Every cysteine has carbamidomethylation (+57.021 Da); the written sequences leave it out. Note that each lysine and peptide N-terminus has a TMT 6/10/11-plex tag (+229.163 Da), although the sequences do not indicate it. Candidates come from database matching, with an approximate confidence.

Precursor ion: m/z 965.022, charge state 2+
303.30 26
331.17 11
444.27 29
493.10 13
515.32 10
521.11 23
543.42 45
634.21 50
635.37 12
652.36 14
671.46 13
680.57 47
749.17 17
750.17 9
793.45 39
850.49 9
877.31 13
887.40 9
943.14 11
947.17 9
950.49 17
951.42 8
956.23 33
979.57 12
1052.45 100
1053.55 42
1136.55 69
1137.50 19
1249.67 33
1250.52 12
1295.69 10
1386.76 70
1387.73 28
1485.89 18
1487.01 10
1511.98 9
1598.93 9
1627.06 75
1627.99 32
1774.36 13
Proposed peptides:
1. TLVHLGEYQAAVDGAR | 99%
Modifications: only the fixed ones | Elemental formula: C82[13C]4H138N23[15N]O26 | Share of listed intensity explained: 68% | Backbone bonds with an ion: 10 of 15 | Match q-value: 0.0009 | Protein match: Clathrin heavy chain 1 (CLTC, Q00610) | Measured neutral mass: 1928.029 Da | Cleavage: one end was not made by the enzyme
Assigned peaks:
| m/z | ion |
|---|---|
| 303.30 | y3 or a1 |
| 331.17 | b1 |
| 444.27 | b2 |
| 515.32 | a3 |
| 543.42 | b3 |
| 652.36 | a4 |
| 671.46 | b10²⁺ |
| 680.57 | b4 |
| 793.45 | b5 |
| 850.49 | b6 |
| 950.49 | y9 |
| 951.42 | y9 M+1 |
| 956.23 | p-H2O²⁺ |
| 979.57 | b7 |
| 1136.55 | y11 |
| 1137.50 | y11 M+1 |
| 1249.67 | y12 |
| 1250.52 | y12 M+1 |
| 1386.76 | y13 |
| 1387.73 | y13 M+1 |
| 1485.89 | y14 |
| 1487.01 | y14 M+1 |
| 1511.98 | b12 |
| 1598.93 | y15 |
| 1627.06 | b13 |
| 1627.99 | b13 M+1 |

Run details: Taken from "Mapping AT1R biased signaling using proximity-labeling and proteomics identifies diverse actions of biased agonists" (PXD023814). Source species: Homo sapiens. Sample details: material: cells (streptavidin-enriched proximity-labeled proteins); genotype: doxycycline-inducible AT1R-APEX overexpression; extract: biotin-streptavidin enrichment; method: TMT multiplexed labeling, Orbitrap. Proteins were cut into peptides with trypsin. The experiment used CID for fragmentation. Fragment masses are of low resolution, good to about 0.5 m/z.